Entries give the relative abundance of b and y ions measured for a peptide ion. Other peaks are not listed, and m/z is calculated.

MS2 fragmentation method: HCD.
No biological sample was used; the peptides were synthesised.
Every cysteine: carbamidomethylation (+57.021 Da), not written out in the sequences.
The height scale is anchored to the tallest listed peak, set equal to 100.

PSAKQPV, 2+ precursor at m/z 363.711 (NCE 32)
118.086	12	y(1)
185.092	18	b(2)
215.139	100	y(2)
256.129	13	b(3)
305.171	10	b(6)²⁺
343.198	11	y(3)
384.224	18	b(4)
512.283	21	b(5)
629.362	21	y(6)

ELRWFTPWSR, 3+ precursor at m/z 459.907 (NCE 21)
262.151	4	y(2)
273.145	58	y(4)²⁺
323.669	5	y(5)²⁺
366.695	3	b(5)²⁺
417.219	11	b(6)²⁺
448.230	31	y(3)
545.283	100	y(4)
568.293	5	y(8)²⁺
585.314	2	b(4)
602.301	2	b(9)²⁺
646.331	6	y(5)
732.383	11	b(5)
833.430	15	b(6)

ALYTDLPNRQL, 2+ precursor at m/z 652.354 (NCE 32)
185.128	19	b(2)
348.192	6	b(3)
416.262	4	y(3)
449.239	3	b(4)
530.305	4	y(4)
564.266	5	b(5)
627.357	100	y(5)
740.441	41	y(6)
855.468	36	y(7)
956.516	40	y(8)
1044.547	1	b(9)
1119.579	27	y(9)

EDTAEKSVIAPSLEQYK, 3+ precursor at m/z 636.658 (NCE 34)
147.113	8	y(1)
245.077	6	b(2)
310.176	13	y(2)
346.124	3	b(3)
417.162	3	b(4)
432.727	65	y(7)²⁺
438.235	12	y(3)
468.245	3	y(8)²⁺
546.204	8	b(5)
567.277	18	y(4)
674.299	6	b(6)
680.361	23	y(5)
761.331	13	b(7)
767.393	52	y(6)
860.400	16	b(8)
864.446	100	y(7)
935.483	22	y(8)
973.484	7	b(9)
1044.521	4	b(10)
1048.567	5	y(9)
1234.668	2	y(11)

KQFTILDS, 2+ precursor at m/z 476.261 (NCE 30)
106.050	47	y(1)
221.077	78	y(2)
257.161	6	b(2)
334.161	8	y(3)
404.229	10	b(3)
505.277	20	b(4)
618.361	100	b(5)
731.445	48	b(6)
846.472	33	b(7)

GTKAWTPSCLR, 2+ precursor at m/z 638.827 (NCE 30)
159.076	1	b(2)
175.119	8	y(1)
287.171	11	b(3)
288.203	2	y(2)
358.208	40	b(4)
535.266	1	y(4)
544.288	14	b(5)
559.792	31	y(9)²⁺
610.316	7	y(10)²⁺
632.318	77	y(5)
645.336	12	b(6)
733.366	70	y(6)
919.445	100	y(7)
990.483	84	y(8)
1118.578	2	y(9)

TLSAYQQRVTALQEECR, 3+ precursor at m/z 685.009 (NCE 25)
215.139	16	b(2)
302.171	2	b(3)
335.150	1	y(2)
417.692	1	y(6)²⁺
464.192	1	y(3)
474.749	1	b(8)²⁺
524.283	1	b(9)²⁺
574.807	2	b(10)²⁺
593.235	4	y(4)
610.325	1	b(11)²⁺
631.320	2	y(10)²⁺
695.349	4	y(11)²⁺
721.293	5	y(5)
759.378	8	y(12)²⁺
834.377	3	y(6)
840.910	14	y(13)²⁺
876.428	11	y(14)²⁺
905.415	3	y(7)
919.944	100	y(15)²⁺
1006.462	3	y(8)

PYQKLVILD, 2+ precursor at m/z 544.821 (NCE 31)
134.045	14	y(1)
247.129	87	y(2)
261.123	27	b(2)
315.684	6	b(5)²⁺
360.213	4	y(3)
365.218	15	b(6)²⁺
389.182	27	b(3)
421.760	43	b(7)²⁺
478.302	13	b(8)²⁺
517.277	25	b(4)
630.361	30	b(5)
700.460	12	y(6)
729.429	68	b(6)
828.519	21	y(7)
842.513	100	b(7)
955.598	4	b(8)
991.582	18	y(8)

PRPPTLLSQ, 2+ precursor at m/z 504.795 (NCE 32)
147.076	91	y(1)
234.108	100	y(2)
254.161	52	b(2)
275.161	3	b(5)²⁺
331.703	8	b(6)²⁺
347.193	3	y(3)
388.245	11	b(7)²⁺
431.761	7	b(8)²⁺
549.314	22	b(5)
662.398	95	b(6)
755.430	24	y(7)
775.482	80	b(7)
862.515	21	b(8)
911.531	2	y(8)

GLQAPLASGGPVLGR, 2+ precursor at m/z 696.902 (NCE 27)
171.113	9	b(2)
232.140	7	y(2)
299.171	62	b(3)
345.224	4	y(3)
370.208	31	b(4)
467.261	2	b(5)
512.301	43	y(11)²⁺
541.346	3	y(5)
547.819	13	y(12)²⁺
580.345	4	b(6)
598.367	4	y(6)
611.849	3	y(13)²⁺
651.382	7	b(7)
655.389	14	y(7)
738.414	3	b(8)
742.421	24	y(8)
813.458	17	y(9)
926.542	6	y(10)
1023.595	100	y(11)
1094.632	17	y(12)

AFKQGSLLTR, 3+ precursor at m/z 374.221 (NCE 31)
175.119	30	y(1)
195.129	4	y(3)²⁺
219.113	5	b(2)
276.167	62	y(2)
389.251	100	y(3)
451.775	18	y(8)²⁺
475.266	2	b(4)
502.335	30	y(4)
525.309	4	y(9)²⁺
532.288	2	b(5)
589.367	7	y(5)
619.320	6	b(6)
646.388	40	y(6)
774.447	51	y(7)

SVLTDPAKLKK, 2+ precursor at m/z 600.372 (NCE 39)
147.113	17	y(1)
187.108	80	b(2)
275.208	14	y(2)
300.192	10	b(3)
342.742	12	y(6)²⁺
388.292	14	y(3)
400.255	3	y(7)²⁺
450.779	2	y(8)²⁺
516.387	14	y(4)
587.424	7	y(5)
684.477	100	y(6)
799.504	14	y(7)
900.551	24	y(8)
925.535	2	b(9)
1013.635	20	y(9)